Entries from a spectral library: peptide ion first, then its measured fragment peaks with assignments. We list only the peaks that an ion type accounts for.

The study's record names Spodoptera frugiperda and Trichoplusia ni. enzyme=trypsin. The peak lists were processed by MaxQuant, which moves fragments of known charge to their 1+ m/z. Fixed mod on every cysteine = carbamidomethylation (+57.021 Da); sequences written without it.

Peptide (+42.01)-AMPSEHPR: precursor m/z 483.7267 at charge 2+
157.0968 0.016 (int(PS-CO))
185.0920 0.016 (int(PS))
272.1716 0.024 (y2)
409.2278 0.028 (y3)
538.2746 0.062 (y4)
625.3049 0.177 (y5)
722.3589 1.000 (y6)
Estimated confidence: 0.99

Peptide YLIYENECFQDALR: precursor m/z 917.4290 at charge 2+
136.0756 0.311 (Imm-Y)
175.1192 0.069 (y1)
249.1602 0.543 (a2)
277.1549 0.690 (b2)
293.1127 0.083 (int(YE))
359.2386 0.248 (y3)
909.4276 0.236 (y7)
1152.5175 0.210 (y9)
1281.5521 0.477 (y10)
1444.6039 1.000 (y11)
1557.6980 0.244 (y12)
Estimated confidence: 0.99

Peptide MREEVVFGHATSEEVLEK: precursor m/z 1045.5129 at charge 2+
147.1128 0.015 (y1)
258.1447 0.013 (y2-H2O)
276.1554 0.015 (y2)
389.2397 0.069 (y3)
488.3079 0.017 (y4)
543.2684 0.048 (b9(2+))
546.2362 0.020 (b4)
578.7862 0.021 (b10(2+))
620.3011 0.019 (b11-H2O(2+))
629.3069 0.024 (b11(2+))
672.8158 0.019 (b12(2+))
728.3429 0.030 (b13-H2O(2+))
737.3429 0.027 (b13(2+))
744.3727 0.031 (b6)
792.8701 0.019 (b14-H2O(2+))
801.8658 0.313 (b14(2+))
891.4415 0.032 (b7)
907.9470 0.050 (b16(2+))
948.4601 0.059 (b8)
1085.5258 0.077 (b9)
1156.5649 0.026 (b10)
1602.7258 0.066 (b14)
1701.7823 0.229 (b15)
1943.9221 0.101 (b17)
2090.0151 1.000 (parent)
Estimated confidence: 0.99

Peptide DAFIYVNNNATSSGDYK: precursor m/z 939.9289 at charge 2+
120.0806 0.608 (Imm-F)
187.0711 0.129 (b2)
334.1383 1.000 (b3)
447.2237 0.185 (b4)
656.2899 0.177 (y6)
757.3357 0.188 (y7)
828.3895 0.137 (y8)
1170.5110 0.634 (y11)
1269.5808 0.400 (y12)
1432.6233 0.409 (y13)
Estimated confidence: 0.99

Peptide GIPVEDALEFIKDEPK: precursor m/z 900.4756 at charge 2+
129.1023 0.023 (y1-H2O)
143.1181 0.088 (a2)
147.1130 0.016 (y1)
169.1338 0.232 (int(PV-CO))
171.1129 0.019 (b2)
197.1286 0.148 (int(PV))
226.1547 0.026 (y2-H2O)
244.1658 0.205 (y2)
268.1651 0.045 (b3)
316.1149 0.020 (int(EDA))
326.1713 0.118 (int(PVE))
355.1985 0.066 (y3-H2O)
373.2105 0.020 (y3)
429.1987 0.020 (int(EDAL))
441.1983 0.154 (int(PVED))
488.2383 0.055 (y4)
512.2362 0.088 (int(PVEDA))
616.3307 0.143 (y5)
625.3205 0.057 (int(PVEDAL))
654.3436 0.014 (a7)
682.3435 0.015 (b7)
729.4167 0.072 (y6)
806.4183 0.038 (y14-H2O(2+))
876.4830 0.171 (y7)
987.5214 0.022 (y8-H2O)
1005.5258 0.239 (y8)
1118.6121 0.196 (y9)
1189.6481 0.106 (y10)
1304.6730 0.234 (y11)
1415.7056 0.072 (y12-H2O)
1433.7175 0.493 (y12)
1532.7906 0.175 (y13)
1556.7834 0.020 (b14)
1629.8385 1.000 (y14)
Estimated confidence: 0.99

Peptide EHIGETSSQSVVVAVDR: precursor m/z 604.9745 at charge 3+
159.1127 0.034 (int(SV-CO))
171.1125 0.020 (int(IG))
171.1493 0.079 (int(VV-CO))
175.1193 0.164 (y1)
187.1080 0.038 (int(SV))
198.0876 0.043 (int(SQ-H2O))
199.1451 0.041 (int(VV))
216.0982 0.049 (int(SQ))
223.1566 0.046 (int(HI-CO))
249.0993 0.059 (b2-H2O)
251.1511 0.184 (int(HI))
267.1091 0.119 (b2)
273.1200 0.019 (y2-NH3)
368.6692 0.018 (b7-H2O(2+))
372.1902 0.018 (y3-NH3)
380.1957 0.073 (b3)
389.2150 0.126 (y3)
460.2514 0.475 (y4)
548.2521 0.044 (b5-H2O)
559.3215 0.780 (y5)
566.2586 0.091 (b5)
569.2639 0.040 (b11-H2O(2+))
649.2960 0.047 (b6-H2O)
658.3891 1.000 (y6)
667.3043 0.057 (b6)
736.3288 0.105 (b7-H2O)
754.3452 0.072 (b7)
757.4554 0.210 (y7)
823.3550 0.087 (b8-H2O)
841.3718 0.048 (b8)
844.4891 0.370 (y8)
951.4150 0.045 (b9-H2O)
969.4202 0.066 (b9)
1038.4478 0.602 (b10-H2O)
1056.4614 0.099 (b10)
1155.5277 0.067 (b11)
Estimated confidence: 0.99